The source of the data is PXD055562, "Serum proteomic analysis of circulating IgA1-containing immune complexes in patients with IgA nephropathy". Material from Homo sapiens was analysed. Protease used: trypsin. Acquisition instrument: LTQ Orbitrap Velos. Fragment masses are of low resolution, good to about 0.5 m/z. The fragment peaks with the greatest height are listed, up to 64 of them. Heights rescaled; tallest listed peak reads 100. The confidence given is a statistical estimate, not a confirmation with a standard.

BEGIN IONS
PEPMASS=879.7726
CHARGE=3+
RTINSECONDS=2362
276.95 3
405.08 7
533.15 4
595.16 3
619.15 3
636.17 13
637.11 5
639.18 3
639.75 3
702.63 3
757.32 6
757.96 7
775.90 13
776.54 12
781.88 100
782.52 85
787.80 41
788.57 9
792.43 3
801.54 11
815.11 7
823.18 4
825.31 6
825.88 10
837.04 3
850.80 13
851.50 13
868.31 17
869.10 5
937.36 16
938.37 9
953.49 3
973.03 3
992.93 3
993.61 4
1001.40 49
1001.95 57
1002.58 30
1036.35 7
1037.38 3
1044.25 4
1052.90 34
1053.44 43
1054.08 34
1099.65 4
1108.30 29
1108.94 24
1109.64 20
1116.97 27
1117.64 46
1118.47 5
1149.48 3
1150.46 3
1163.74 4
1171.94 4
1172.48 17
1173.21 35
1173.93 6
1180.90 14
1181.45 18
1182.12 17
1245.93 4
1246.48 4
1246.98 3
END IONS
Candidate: YLQQCPFEDHVKLVNEVTEFAK (prob. 99%)
Chemical formula: C120H181N29O36S
Mass error: +0.6 ppm
Backbone bonds with an ion: 9 of 21
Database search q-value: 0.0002
Source protein: Albumin (ALB, P02768)
Location: 54-75
Precursor neutral mass: 2636.296 Da
Termini: one end was not made by the enzyme
Order not fixed by the main ion series: Y1-L2, P6-E8, D9-K12, N15-V17, T18-K22
Labelled peaks: y5 = 595.16, y8 = 937.36, y9 = 1036.35, y10 = 1149.48, y14^2+ = 815.11, y17^2+ = 1001.95, y18^2+ = 1053.44, y19^2+ = 1116.97, y20^2+ = 1181.45, y20^3+ = 787.80, b3 = 405.08, b4 = 533.15, b5 = 636.17, b13^2+ = 801.54, b14^2+ = 850.80, y19-18^2+ = 1108.30, y20-18^2+ or y20-17^2+ = 1172.48, b5 isotope = 637.11, y8 isotope = 938.37, y9 isotope = 1037.38, y10 isotope = 1150.46